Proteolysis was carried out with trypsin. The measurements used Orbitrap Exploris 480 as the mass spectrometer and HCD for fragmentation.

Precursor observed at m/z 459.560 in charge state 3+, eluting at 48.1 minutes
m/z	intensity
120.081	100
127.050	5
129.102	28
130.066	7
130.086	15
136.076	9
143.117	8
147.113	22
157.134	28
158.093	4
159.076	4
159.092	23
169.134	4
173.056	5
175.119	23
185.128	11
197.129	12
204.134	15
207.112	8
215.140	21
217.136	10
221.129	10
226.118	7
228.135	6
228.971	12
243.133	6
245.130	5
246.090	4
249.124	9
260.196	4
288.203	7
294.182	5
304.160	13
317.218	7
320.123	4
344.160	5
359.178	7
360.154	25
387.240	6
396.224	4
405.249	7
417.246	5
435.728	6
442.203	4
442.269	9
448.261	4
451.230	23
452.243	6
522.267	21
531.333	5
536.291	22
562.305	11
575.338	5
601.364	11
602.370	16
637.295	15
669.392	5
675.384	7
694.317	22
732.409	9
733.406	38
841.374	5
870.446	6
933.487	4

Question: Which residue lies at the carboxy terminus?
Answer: R = arginine.

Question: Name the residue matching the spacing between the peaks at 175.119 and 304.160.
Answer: The distance between the peaks is 129.041, which fits the residue mass of glutamate (E), 129.043.

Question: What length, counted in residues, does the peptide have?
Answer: 11 residues in total.

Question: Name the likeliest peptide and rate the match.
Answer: KYLMFGDAFER - 0.99

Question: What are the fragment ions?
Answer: 120.081 is imm(F), 136.076 is imm(Y), 158.093 is y1-NH3, 175.119 is y1, 226.118 is y3^2, 304.160 is y2, 320.123 is internal-FGD, 387.240 is b3-H2O, 405.249 is b3, 451.230 is y3, 522.267 is y4, 536.291 is b4, 637.295 is y5, 694.317 is y6

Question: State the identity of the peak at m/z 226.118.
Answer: m/z 226.118 represents y3^2, namely the last 3 residues (FER), charge 2+.

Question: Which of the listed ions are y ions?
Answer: y1, y2, y3, y4, y5 and y6.